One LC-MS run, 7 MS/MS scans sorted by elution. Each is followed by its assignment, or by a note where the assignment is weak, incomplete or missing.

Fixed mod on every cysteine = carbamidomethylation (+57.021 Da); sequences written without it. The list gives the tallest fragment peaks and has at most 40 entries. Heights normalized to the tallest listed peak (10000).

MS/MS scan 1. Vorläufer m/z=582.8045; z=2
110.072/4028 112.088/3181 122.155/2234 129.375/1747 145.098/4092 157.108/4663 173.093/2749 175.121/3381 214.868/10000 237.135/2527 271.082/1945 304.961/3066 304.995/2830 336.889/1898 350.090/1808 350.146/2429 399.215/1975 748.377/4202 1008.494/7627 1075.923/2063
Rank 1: RPYPPGQHGR
Estimated probability: 0.90
Peak annotations:
- 175.121: y1
- 748.377: y7
- 1008.494: y9
- 157.108: y1-H2O
- 237.135: b2-NH3
- 399.215: b3-H2O
- 110.072: immonium H
- 112.088: immonium R-NH3

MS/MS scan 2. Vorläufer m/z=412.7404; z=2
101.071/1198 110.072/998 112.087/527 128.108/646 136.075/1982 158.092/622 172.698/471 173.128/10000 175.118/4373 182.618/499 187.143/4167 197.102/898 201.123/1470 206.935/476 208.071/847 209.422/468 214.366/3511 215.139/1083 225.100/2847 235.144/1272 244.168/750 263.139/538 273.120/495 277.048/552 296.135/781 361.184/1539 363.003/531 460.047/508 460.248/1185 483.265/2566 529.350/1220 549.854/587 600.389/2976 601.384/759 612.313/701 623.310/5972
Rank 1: SHAAGLLR
Estimated probability: 0.90
Peak annotations:
- 175.118: y1
- 529.350: y5
- 600.389: y6
- 225.100: b2
- 296.135: b3
- 158.092: y1-NH3
- 197.102: a2
- 110.072: immonium H
- 112.087: immonium R-NH3

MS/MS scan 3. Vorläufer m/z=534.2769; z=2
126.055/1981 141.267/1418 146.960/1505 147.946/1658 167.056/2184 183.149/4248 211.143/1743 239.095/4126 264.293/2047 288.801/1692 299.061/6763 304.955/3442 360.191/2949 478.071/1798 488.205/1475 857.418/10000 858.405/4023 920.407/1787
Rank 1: IPPGVEDGQR
Estimated probability: 0.60
Peak annotations:
- 857.418: y8
- 211.143: b2
- 183.149: a2

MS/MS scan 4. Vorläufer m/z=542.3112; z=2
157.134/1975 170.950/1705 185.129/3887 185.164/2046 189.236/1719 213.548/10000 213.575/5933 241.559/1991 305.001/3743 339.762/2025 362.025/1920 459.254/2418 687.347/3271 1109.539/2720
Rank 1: LALVGGNPGTGK
Estimated probability: 0.90
Peak annotations:
- 459.254: y5
- 687.347: y8
- 185.129: b2
- 157.134: a2

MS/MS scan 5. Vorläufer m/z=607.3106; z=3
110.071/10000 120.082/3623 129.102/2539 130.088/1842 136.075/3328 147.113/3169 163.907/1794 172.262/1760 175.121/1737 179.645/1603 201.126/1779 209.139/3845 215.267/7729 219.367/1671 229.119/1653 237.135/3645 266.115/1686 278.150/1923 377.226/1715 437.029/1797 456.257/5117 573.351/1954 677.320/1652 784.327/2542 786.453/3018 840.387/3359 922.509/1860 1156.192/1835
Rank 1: HVMSDVDHIGGVPVVMK
Estimated probability: 0.90
Peak annotations:
- 147.113: y1
- 278.150: y2
- 377.226: y3
- 573.351: y5
- 786.453: y8
- 237.135: b2
- 784.327: b7
- 129.102: y1-H2O
- 130.088: y1-NH3
- 209.139: a2
- 110.071: immonium H

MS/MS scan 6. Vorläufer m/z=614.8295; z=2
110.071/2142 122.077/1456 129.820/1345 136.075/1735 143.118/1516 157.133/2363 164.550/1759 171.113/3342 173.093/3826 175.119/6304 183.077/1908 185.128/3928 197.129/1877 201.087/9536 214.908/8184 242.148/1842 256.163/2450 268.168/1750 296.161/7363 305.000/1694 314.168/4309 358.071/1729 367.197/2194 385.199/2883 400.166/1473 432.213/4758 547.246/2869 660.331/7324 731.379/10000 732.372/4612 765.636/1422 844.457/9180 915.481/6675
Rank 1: EALALALDQER
Estimated probability: 0.99
Peak annotations:
- 175.119: y1
- 432.213: y3
- 547.246: y4
- 660.331: y5
- 731.379: y6
- 844.457: y7
- 915.481: y8
- 201.087: b2
- 314.168: b3
- 183.077: b2-H2O
- 296.161: b3-H2O
- 367.197: b4-H2O
- 173.093: a2
- 157.133: AL-CO internal
- 185.128: AL internal
- 256.163: ALA internal

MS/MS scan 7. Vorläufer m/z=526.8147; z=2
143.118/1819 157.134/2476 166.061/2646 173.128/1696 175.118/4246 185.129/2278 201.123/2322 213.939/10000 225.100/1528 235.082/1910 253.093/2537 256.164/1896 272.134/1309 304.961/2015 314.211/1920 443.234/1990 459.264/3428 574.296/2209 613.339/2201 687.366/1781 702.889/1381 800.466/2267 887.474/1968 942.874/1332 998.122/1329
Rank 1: LAAAIGLPGNR
Estimated probability: 0.99
Peak annotations:
- 175.118: y1
- 443.234: y4
- 613.339: y6
- 185.129: b2
- 256.164: b3
- 272.134: y2-NH3
- 157.134: a2

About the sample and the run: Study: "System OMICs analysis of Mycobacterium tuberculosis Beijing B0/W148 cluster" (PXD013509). The material is from Mycobacterium tuberculosis. Sample conditions: material: cells; medium: Middlebrook 7H9 with OADC; extract: whole-cell lysate, in-gel trypsin digest. Proteolysis was carried out with trypsin. The experiment used Q Exactive as its mass spectrometer.